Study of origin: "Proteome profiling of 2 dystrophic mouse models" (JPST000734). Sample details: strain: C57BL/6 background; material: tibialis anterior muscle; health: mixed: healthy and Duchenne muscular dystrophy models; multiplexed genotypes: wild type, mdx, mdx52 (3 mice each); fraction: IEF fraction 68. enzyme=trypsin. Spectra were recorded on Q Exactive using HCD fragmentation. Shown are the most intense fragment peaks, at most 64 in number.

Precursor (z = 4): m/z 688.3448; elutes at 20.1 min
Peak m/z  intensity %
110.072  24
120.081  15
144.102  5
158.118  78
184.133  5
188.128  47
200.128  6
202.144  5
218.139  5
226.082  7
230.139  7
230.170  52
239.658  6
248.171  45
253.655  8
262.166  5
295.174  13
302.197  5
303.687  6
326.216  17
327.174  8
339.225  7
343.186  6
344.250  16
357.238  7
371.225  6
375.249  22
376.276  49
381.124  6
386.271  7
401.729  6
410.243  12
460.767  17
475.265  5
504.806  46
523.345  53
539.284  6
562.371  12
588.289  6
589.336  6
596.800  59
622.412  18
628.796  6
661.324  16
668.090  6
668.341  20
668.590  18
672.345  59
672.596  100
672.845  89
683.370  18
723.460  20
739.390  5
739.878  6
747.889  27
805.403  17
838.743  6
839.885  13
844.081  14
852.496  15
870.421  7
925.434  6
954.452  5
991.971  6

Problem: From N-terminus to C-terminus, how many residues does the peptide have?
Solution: 18 residues in total.

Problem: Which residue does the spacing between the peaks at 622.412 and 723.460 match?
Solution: The step is 101.048; threonine (T) has residue mass 101.048 and matches it.

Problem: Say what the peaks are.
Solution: {"y(1)": 376.276, "y(2)": 523.345, "y(3)": 622.412, "y(4)": 723.460, "y(5)": 852.496, "y(6)^2": 504.806, "y(9)^2": 683.370, "y(10)^2": 747.889, "y(11)^2": 805.403, "b(1)": 386.271, "b(2)^2": 262.166, "b(8)^2": 628.796, "y(13)-H2O^2": 925.434, "b(2)-NH3^2": 253.655, "b(3)-NH3^2": 327.174, "p-CH4SO^4": 672.345, "imm(H)": 110.072, "imm(F)": 120.081, "intact tag": 230.170, "p-CH4SO^4 iso1": 672.596, "p-CH4SO^4 iso2": 672.845}

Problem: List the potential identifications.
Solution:
#1 (tmt)-RHM(ox)VNEEDENQDRETVFK(tmt)	confident, 99%

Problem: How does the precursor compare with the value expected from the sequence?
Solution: The calculated value is m/z 688.3447, and the resulting error is +0.2 ppm.

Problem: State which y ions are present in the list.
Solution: y1, y2, y3, y4, y5, y6, y9, y10 and y11.

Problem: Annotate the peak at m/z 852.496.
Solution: The signal at m/z 852.496 is annotated y(5): the last 5 residues (ETVFK), charge 1+.